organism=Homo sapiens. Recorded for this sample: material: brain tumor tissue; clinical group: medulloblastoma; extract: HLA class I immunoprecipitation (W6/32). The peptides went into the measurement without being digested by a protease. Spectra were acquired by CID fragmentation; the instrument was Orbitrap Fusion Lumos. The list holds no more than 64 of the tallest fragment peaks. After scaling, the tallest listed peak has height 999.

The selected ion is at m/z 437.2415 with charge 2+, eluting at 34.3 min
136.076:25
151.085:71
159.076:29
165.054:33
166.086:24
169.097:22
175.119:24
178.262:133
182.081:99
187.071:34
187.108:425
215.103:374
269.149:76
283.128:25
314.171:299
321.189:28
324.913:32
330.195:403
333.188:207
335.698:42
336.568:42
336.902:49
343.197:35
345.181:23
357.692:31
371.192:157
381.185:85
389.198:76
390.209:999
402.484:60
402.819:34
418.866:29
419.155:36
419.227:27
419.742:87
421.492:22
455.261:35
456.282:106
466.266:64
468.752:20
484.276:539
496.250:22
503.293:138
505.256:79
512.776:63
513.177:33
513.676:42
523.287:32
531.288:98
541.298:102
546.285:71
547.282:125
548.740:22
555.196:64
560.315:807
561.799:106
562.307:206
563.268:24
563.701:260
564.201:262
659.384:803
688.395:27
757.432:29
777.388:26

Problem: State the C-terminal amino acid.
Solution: It is arginine (R).

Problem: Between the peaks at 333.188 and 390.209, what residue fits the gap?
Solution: Measured gap 57.021 versus residue mass 57.021: a match to glycine (G).

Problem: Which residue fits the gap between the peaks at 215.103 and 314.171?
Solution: The spacing comes out at 99.068. That corresponds to valine (V), residue mass 99.068.

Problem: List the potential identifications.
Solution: DVVGIGGTR
Confidence: confident, 99%

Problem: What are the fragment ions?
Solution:
int GT 159.076
y1 175.119
a2 187.108
b2 215.103
b3 314.171
y7-H2O^2 321.189
y7^2 330.195
y3 333.188
a4 343.197
b4 371.192
y4 390.209
a5 456.282
b5-H2O 466.266
b5 484.276
y5 503.293
b6-H2O 523.287
b6 541.298
y6 560.315
y7 659.384

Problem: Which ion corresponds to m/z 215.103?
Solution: The annotation at m/z 215.103 is b2, which stands for the first 2 residues (DV), charge 1+.

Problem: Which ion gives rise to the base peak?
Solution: m/z 390.209 corresponds to y4, i.e. the last 4 residues (GGTR), charge 1+.

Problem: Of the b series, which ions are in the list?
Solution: b2, b3, b4, b5 and b6.

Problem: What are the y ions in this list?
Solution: y1, y3, y4, y5, y6 and y7.